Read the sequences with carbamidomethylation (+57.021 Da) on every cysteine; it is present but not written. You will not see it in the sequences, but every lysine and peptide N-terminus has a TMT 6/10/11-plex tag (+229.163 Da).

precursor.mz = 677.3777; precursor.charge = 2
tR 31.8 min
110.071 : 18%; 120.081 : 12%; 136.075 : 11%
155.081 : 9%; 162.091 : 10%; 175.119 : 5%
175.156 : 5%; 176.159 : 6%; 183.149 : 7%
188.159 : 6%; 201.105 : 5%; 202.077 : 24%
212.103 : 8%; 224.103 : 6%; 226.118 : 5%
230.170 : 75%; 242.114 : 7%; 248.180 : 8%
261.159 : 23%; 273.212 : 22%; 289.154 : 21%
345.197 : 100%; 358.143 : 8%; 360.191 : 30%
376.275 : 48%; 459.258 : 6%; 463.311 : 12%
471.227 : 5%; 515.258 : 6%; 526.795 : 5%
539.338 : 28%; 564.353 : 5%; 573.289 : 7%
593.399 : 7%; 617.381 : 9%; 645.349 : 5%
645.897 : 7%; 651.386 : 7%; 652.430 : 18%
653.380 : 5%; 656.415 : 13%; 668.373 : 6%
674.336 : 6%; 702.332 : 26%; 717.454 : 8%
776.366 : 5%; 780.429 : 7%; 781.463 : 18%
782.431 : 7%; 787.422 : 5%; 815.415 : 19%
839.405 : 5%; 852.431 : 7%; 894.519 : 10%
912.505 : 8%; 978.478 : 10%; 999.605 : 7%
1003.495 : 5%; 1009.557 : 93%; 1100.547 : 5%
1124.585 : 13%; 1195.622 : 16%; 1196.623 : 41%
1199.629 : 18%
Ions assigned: 136.075 is imm(Y) | 230.170 is cleaved tag | 345.197 is b1 | 358.143 is PME internal | 376.275 is y1 | 471.227 is PMEL internal | 539.338 is y2 | 573.289 is b3 | 668.373 is precursor-H2O²⁺ | 674.336 is a4 | 702.332 is b4 | 781.463 is y4 | 787.422 is a5 | 815.415 is b5 | 912.505 is y5 | 978.478 is b6 | 1009.557 is y6
Candidates, best first: {"DPMELYK": "high"}
PTMs: only the fixed ones | Chemical formula: C56[13C]8H102N10[15N]2O17S | Bond coverage: 6 of 6 | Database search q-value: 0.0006 | Observed mass: 1352.741 Da | Stretches of unproven order: none

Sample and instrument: Sampled organism(s): Chryseobacterium sp. P567. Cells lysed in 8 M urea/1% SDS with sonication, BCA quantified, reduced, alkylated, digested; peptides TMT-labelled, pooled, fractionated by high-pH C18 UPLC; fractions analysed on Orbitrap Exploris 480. Conditions of this sample: strain: WX1; material: cells; time: 24 h; medium: doxycycline degradation medium. For digestion, trypsin was used. For these measurements the instrument was Orbitrap Exploris 480 and fragmentation was done by HCD.